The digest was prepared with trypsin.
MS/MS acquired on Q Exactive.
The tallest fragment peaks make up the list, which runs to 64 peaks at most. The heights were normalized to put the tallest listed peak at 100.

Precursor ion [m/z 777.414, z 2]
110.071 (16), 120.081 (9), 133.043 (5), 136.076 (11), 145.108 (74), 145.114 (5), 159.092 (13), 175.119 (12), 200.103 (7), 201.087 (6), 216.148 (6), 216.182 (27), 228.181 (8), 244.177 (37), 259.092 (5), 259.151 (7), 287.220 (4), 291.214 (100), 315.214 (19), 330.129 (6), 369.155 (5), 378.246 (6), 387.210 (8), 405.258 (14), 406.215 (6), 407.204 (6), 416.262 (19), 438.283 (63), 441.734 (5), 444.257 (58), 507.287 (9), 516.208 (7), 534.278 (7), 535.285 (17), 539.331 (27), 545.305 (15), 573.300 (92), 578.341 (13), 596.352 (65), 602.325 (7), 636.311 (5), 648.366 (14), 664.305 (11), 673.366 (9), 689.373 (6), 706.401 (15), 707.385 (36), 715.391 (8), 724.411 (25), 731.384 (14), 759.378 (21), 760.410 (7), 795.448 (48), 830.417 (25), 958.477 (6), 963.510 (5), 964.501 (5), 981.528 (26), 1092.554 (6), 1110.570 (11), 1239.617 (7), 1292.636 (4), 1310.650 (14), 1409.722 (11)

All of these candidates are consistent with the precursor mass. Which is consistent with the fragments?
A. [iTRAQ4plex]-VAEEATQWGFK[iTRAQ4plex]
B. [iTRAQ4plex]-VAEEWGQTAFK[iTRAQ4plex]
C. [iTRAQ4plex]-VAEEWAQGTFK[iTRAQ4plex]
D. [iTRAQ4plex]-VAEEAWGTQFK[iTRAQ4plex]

Option: C; peptide: [iTRAQ4plex]-VAEEWAQGTFK[iTRAQ4plex].

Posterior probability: 0.99
Fragment assignments:
* 120.081 = immonium F
* 145.108 = cleaved tag
* 159.092 = immonium W
* 200.103 = int(AQ)
* 201.087 = int(AE)
* 216.182 = a1+
* 244.177 = b1+
* 259.092 = int(EE)
* 287.220 = a2+
* 291.214 = y1+
* 315.214 = b2+
* 330.129 = int(AEE)
* 416.262 = a3+
* 438.283 = y2+
* 444.257 = b3+
* 516.208 = int(AEEW)
* 539.331 = y3+
* 545.305 = a4+
* 573.300 = b4+
* 578.341 = y4-H2O+
* 596.352 = y4+
* 706.401 = y5-H2O+
* 707.385 = y5-NH3+
* 724.411 = y5+
* 731.384 = a5+
* 759.378 = b5+
* 795.448 = y6+
* 830.417 = b6+
* 958.477 = b7+
* 963.510 = y7-H2O+
* 964.501 = y7-NH3+
* 981.528 = y7+
* 1092.554 = y8-H2O+
* 1110.570 = y8+
* 1239.617 = y9+
* 1292.636 = y10-H2O+
* 1310.650 = y10+